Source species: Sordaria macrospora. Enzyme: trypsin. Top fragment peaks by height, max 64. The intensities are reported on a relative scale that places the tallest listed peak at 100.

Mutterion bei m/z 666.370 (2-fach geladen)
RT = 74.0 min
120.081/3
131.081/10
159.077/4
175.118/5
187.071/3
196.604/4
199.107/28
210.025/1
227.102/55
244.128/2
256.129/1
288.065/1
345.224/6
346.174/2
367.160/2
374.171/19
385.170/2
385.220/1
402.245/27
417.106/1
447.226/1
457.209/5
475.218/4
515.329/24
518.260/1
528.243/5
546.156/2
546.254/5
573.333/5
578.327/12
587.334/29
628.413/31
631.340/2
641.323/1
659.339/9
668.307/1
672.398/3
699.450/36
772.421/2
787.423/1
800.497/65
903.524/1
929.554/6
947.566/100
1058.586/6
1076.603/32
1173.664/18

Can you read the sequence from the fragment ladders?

The precursor, m/z 666.370 with charge state 2+, has neutral mass 1330.725 Da.

y-ion ladder, read starting at the C-terminus, from H2O plus a proton (19.018):
y1 175.118: +156.100 = R
y3 345.224: +170.106 = tentatively A + V, or G + L/I, order unknown
y4 402.245: +57.021 = G
y5 515.329: +113.084 = L/I
y6 628.413: +113.084 = L/I
y7 699.450: +71.037 = A
y8 800.497: +101.047 = T
y9 947.566: +147.069 = F
y10 1076.603: +129.037 = E
y11 1173.664: +97.061 = P
Last y ion to MH+: 158.07 = tentatively A + S, or G + T, order unknown

b series (read from the N-terminus; start 1.007, a proton):
b2 159.077: +158.070 = tentatively A + S, or G + T, order unknown
b3 256.129: +97.052 = P
b4 385.170: +129.041 = E

Partial sequence: [158.070]PEFTALLG[170.106]R. Any L could be I.

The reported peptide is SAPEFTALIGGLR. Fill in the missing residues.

- SA: calculated 158.069, observed 158.070
- GL: calculated 170.106, observed 170.106
Whole peptide: calculated 1330.725 Da, measured 1330.725.

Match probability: 99%
Peak identities:
- y9, 947.566
- y8, 800.497
- internal PE, 227.102
- y7, 699.450
- y10, 1076.603
- y6, 628.413
- y11++, 587.334
- internal PE-CO, 199.107
- y4, 402.245
- y5, 515.329
- internal PEF, 374.171
- y11, 1173.664
- y11-H2O++, 578.327
- a2, 131.081
- internal PEFTAL, 659.339
- y3, 345.224
- y9-H2O, 929.554
- y1, 175.118
- internal PEFTA, 546.254
- internal PEFT, 475.218
- b2, 159.077
- imm F, 120.081
- b4-H2O, 367.160
- b4, 385.170
- b3, 256.129
- y4-NH3, 385.220